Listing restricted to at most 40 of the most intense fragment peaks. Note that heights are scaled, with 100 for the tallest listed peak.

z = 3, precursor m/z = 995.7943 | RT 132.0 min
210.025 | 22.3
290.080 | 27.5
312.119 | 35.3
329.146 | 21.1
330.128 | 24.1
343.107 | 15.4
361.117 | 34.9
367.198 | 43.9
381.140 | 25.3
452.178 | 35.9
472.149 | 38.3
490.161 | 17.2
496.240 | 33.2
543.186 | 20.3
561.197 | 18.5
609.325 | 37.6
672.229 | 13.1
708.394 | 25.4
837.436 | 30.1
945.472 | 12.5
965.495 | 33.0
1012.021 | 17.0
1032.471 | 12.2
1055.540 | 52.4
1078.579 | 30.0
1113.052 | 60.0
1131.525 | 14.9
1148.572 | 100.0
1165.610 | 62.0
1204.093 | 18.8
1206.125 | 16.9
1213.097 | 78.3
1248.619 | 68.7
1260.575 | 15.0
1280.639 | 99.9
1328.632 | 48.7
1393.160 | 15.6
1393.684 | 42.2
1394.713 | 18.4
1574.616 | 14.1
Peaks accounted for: 367.198 is y(3) | 496.240 is y(4) | 609.325 is y(5) | 708.394 is y(6) | 837.436 is y(7) | 965.495 is y(8) | 1078.579 is y(9) | 1165.610 is y(10) | 1280.639 is y(11) | 1012.021 is y(18)++ | 1055.540 is y(19)++ | 1113.052 is y(20)++ | 1148.572 is y(21)++ | 1213.097 is y(22)++ | 1248.619 is y(23)++ | 1328.632 is y(24)++ | 330.128 is b(3) | 490.161 is b(4) | 561.197 is b(5) | 1204.093 is y(22)-H2O++ | 312.119 is b(3)-H2O | 472.149 is b(4)-H2O | 543.186 is b(5)-H2O | 672.229 is b(6)-H2O | 290.080 is int(EC[+57.0215]) | 343.107 is int(AEC[+57.0215]-H2O) | 361.117 is int(AEC[+57.0215])
Suggested sequence: EAEC[+57.0215]AEADSGRLSSELN[+0.9840]SLQEVLEGYK (prob. 99%)
Modified residues: carbamidomethylation on C4 and deamidation on N17 | Intensity explained: 80% | Backbone bonds with an ion: 16 of 26 | Order taken from the database: E1-E3, G10-L16, G25-K27

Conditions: The study covers Homo sapiens and Mus musculus. Peptides were produced with trypsin as the protease. Mass spectrometer: Q Exactive.